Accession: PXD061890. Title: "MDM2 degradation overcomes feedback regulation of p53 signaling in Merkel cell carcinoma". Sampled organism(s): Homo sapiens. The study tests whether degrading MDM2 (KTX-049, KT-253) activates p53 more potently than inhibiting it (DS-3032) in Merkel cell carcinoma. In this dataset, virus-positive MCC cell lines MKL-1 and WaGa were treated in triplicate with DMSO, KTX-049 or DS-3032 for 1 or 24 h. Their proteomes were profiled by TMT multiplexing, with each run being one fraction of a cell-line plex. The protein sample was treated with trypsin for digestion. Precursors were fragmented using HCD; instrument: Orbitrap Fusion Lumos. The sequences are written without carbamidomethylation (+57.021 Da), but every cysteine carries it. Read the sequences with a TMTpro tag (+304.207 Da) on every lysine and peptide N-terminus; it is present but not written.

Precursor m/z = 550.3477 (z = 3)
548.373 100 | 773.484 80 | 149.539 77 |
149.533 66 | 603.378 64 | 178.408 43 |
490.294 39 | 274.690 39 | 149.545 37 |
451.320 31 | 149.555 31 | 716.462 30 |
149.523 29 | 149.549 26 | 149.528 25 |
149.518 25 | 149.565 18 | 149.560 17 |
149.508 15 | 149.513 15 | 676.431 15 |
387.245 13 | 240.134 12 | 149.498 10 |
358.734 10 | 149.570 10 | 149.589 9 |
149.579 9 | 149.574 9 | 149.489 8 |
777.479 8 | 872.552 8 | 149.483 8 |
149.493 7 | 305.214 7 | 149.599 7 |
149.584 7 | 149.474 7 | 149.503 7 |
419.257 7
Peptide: NALLGVTGAPK, secure
Modifications: only the fixed ones; Monoisotopic mass: 1648.0169 Da; Share of listed intensity explained: 43%; Source protein: Deubiquitinating protein VCPIP1 (VCPIP1, Q96JH7); Residues the ladder does not order: G8-A9
Assigned peaks: y2++ = 274.690; intact tag = 305.214; b1 = 419.257; y1 = 451.320; b2 = 490.294; y2 = 548.373; b3 = 603.378; y4 = 676.431; b4 = 716.462; b5 = 773.484; y5 = 777.479; b6 = 872.552